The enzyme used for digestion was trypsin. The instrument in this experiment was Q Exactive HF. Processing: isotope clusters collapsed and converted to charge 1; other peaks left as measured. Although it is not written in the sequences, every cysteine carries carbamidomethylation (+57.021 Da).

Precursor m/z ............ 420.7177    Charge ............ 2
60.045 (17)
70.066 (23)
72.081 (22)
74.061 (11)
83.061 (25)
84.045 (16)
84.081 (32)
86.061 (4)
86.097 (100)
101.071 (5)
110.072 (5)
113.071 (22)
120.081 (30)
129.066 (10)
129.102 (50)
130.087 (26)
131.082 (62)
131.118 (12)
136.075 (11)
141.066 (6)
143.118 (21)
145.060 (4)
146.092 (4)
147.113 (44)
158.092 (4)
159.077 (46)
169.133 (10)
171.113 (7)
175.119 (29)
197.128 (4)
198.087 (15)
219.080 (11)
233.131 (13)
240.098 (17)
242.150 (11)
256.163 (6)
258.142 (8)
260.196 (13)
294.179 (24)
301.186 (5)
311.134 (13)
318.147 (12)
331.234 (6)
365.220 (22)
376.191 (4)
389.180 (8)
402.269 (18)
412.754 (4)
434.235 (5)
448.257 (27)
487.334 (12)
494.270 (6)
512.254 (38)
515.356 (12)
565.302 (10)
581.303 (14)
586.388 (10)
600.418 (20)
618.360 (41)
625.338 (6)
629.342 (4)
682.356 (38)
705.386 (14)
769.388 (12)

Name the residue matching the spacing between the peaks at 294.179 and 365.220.
For a gap of 71.041, the match is alanine (A), with residue mass 71.037.

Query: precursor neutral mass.
839.421 Da = 2 × (m/z − 1.00728).

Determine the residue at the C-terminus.
Lysine [K].

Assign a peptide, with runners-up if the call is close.
ASGIM(ox)AFK
How sure: very strong

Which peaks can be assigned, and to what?
immonium S at 60.045; immonium K-17 at 84.081; immonium L/I at 86.097; immonium F at 120.081; y1-18 at 129.102; y1-17 at 130.087; a2 at 131.082; b2-18 at 141.066; int(GI-28) at 143.118; int(SG) at 145.060; y1 at 147.113; b2 at 159.077; int(GI) at 171.113; b3-18 at 198.087; int(M(ox)A) at 219.080; y2 at 294.179; int(GIM(ox)) at 318.147; y3 at 365.220; y7-18(2+) at 376.191; y4-64 at 448.257; y4 at 512.254; y6-64 at 618.360; y5 at 625.338; y6 at 682.356; y7 at 769.388